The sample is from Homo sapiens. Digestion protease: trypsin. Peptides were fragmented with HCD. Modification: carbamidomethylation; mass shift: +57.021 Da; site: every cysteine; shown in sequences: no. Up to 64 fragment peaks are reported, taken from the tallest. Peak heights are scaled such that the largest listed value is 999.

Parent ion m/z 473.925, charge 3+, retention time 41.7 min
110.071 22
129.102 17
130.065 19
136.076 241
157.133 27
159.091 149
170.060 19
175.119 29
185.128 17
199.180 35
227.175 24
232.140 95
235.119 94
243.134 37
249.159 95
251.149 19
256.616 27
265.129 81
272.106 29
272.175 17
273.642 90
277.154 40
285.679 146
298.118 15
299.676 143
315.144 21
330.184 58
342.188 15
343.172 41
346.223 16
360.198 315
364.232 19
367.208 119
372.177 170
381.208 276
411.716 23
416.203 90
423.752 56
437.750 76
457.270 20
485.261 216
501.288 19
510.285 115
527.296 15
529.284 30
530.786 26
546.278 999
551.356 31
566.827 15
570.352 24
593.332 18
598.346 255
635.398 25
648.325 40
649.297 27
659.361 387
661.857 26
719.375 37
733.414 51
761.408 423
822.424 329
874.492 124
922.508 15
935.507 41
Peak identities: 175.119 y1+ +R, 232.140 y2+ +G, 360.198 y3+ +Q, 546.278 y4+ +W, 273.642 y4++, 659.361 y5+ +I, 330.184 y5++, 822.424 y6+ +Y, 411.716 y6++, 935.507 y7+ +L, 593.332 y9++ +HI, 661.857 y10++ +H, 235.119 b2+ +PH, 372.177 b3+ +H, 485.261 b4+ +I, 243.134 b4++, 598.346 b5+ +L, 299.676 b5++, 761.408 b6+ +Y, 381.208 b6++, 874.492 b7+ +I, 437.750 b7++, 530.786 b8++ +W, 342.188 y3-H2O+, 343.172 y3-NH3+, 265.129 y4-NH3++, 457.270 a4+, 570.352 a5+, 733.414 a6+, 199.180 internal IL-CO, 227.175 internal IL, 249.159 internal LY-CO, 251.149 internal HI, 277.154 internal LY, 315.144 internal WQ, 364.232 internal HIL, 527.296 internal HILY, 110.071 imm. H, 136.076 imm. Y, 159.091 imm. W
Best hit: PHHILYIWQGR
Estimated probability: 0.99
Lower-ranked matches: n/a
Monoisotopic mass: 1418.7571 Da; Protein's organism: Homo sapiens; Precursor neutral mass: 1418.753 Da